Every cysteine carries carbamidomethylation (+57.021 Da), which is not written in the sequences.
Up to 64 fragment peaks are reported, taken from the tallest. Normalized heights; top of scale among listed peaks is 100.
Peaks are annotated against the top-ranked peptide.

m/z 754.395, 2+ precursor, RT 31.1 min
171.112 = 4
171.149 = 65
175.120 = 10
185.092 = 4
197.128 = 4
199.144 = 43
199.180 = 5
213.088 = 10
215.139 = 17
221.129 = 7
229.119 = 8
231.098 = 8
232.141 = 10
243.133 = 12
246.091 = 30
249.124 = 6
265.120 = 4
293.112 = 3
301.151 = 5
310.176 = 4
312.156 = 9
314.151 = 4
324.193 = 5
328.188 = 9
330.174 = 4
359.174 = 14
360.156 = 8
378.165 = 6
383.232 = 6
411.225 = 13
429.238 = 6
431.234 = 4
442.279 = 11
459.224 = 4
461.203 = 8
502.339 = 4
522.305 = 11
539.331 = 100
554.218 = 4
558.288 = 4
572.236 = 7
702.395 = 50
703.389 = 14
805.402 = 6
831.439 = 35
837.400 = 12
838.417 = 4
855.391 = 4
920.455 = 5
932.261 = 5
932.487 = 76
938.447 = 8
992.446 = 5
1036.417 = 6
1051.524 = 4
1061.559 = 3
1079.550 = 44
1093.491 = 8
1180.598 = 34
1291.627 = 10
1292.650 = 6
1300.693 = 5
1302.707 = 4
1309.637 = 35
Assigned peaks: 171.11 LG internal; 171.15 a2; 175.12 y1; 199.14 b2; 213.09 ET-H2O internal; 221.13 TF-CO internal; 229.12 VE internal; 231.10 ET internal; 232.14 y2; 249.12 TF internal; 265.12 EY-CO internal; 293.11 EY internal; 310.18 b3-H2O; 328.19 b3; 360.16 ETF-H2O internal; 378.17 ETF internal; 411.23 b4-H2O; 429.24 b4; 442.28 y4; 522.31 y5-NH3; 539.33 y5; 702.40 y6; 831.44 y7; 932.49 y8; 1079.55 y9; 1180.60 y10; 1291.63 y11-H2O; 1309.64 y11
Peptide: VVETFTEYPPLGR [very high, 99%]
Elemental formula: C70H106N16O21
Share of listed intensity explained: 71%
Measured neutral mass: 1506.775 Da

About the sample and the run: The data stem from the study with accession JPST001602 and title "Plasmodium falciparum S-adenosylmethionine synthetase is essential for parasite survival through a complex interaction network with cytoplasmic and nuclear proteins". Sample details: organism: Plasmodium falciparum; strain: NF54; extract: streptavidin pull-down of biotinylated proteins; method: nanoLC-MS/MS Orbitrap Exploris 480 DDA positive mode. Digest: trypsin. Acquired with HCD fragmentation.